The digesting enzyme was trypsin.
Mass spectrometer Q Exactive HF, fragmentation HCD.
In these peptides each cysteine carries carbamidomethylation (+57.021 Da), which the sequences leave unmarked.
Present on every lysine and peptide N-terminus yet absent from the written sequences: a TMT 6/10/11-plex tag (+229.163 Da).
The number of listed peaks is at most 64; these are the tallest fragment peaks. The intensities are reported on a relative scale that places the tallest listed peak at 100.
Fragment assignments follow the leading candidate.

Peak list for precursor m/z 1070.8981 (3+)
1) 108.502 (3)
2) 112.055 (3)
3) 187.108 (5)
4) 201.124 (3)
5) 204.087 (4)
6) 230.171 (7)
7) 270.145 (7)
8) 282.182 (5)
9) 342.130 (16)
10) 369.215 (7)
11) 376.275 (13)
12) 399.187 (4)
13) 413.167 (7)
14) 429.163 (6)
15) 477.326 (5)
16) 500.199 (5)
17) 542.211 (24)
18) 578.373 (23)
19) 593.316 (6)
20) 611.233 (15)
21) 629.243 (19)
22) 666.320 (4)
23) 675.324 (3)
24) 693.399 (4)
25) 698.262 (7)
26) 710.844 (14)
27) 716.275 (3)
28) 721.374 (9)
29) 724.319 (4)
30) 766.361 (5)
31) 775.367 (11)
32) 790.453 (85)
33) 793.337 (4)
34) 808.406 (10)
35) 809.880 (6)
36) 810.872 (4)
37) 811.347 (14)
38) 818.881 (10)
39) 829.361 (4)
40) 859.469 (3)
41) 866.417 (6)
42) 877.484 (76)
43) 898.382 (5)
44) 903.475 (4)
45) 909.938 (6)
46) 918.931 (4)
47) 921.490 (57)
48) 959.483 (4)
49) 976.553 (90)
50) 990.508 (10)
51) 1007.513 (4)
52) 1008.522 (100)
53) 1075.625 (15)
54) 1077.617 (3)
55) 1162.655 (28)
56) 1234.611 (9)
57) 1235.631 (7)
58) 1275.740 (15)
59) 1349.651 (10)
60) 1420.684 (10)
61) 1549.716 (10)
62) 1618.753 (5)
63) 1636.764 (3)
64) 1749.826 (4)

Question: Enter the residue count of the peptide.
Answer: Peptide length = 26 residues.

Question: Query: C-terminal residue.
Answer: K, lysine.

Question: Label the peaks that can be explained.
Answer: y1 +K (376.275) | y2 +T (477.326) | y3 +T (578.373) | y4 +D (693.399) | y5 +P (790.453) | y6 +S (877.484) | y7 +V (976.553) | y8 +V (1075.625) | y9 +S (1162.655) | y10 +L (1275.740) | b3 +FTD (593.316) | b4 +Q (721.374) | b5 +S (808.406) | b6 +L (921.490) | b7 +S (1008.522) | b9 +PE (1234.611) | b10 +D (1349.651) | b11 +A (1420.684) | b12 +E (1549.716) | b13 +S (1636.764) | y6-H2O (859.469) | b6-H2O (903.475) | b7-H2O (990.508) | b13-H2O (1618.753) | int. SV (187.108) | int. SL (201.124) | int. PED (342.130) | int. VSPD (399.187) | int. PEDA (413.167) | int. SPED (429.163) | int. PEDAE (542.211) | int. PEDAES (629.243) | cleaved tag (230.171)

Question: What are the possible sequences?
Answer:
* FTDQSLSPEDAESLSVLSVVSPDTTK (99%)